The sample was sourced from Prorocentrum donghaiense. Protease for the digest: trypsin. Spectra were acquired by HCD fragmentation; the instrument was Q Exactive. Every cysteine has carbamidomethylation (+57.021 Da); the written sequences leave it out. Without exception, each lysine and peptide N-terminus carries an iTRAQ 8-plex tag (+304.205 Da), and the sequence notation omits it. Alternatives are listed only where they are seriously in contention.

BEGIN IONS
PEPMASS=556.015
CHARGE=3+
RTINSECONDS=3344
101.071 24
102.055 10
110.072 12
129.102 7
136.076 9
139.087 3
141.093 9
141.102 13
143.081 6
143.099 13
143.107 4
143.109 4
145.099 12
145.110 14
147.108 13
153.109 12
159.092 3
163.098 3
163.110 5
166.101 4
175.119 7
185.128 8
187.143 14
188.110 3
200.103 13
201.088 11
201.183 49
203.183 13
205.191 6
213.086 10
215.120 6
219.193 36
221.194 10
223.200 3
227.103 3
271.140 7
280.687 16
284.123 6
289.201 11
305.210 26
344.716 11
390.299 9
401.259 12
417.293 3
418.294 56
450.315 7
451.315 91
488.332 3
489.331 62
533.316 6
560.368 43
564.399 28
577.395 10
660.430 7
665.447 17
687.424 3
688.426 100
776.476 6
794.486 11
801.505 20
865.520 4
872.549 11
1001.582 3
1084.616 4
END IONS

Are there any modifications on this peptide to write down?
None to report.

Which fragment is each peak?
451.315 (y1 +K), 564.399 (y2 +L), 665.447 (y3 +T), 794.486 (y4 +E), 865.520 (y5 +A), 418.294 (b1 +I), 489.331 (b2 +A), 560.368 (b3 +A), 688.426 (b4 +Q), 801.505 (b5 +L), 872.549 (b6 +A), 1001.582 (b7 +E), 776.476 (y4-18), 1084.616 (b8-18), 390.299 (a1), 660.430 (a4), 143.081 (int(AA)), 185.128 (int(LA)), 200.103 (int(AQ)), 201.088 (int(AE)), 271.140 (int(AAQ)), 101.071 (Imm-Q), 102.055 (Imm-E), 305.210 (whole tag)

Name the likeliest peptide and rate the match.
IAAQLAETLK (prob. 99%)

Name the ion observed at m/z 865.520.
m/z 865.520 is identified as y5, representing the last 5 residues (AETLK), charge 1+.

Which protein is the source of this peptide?
ABC transporter domain-containing protein (PCOR1329_LOCUS52773, A0ABN9UY35, Prorocentrum cordatum), residues 637 to 646 (not unique: other genes encoding it, 1).

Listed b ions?
b1, b2, b3, b4, b5, b6 and b7.

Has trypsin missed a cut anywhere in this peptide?
Count: 0.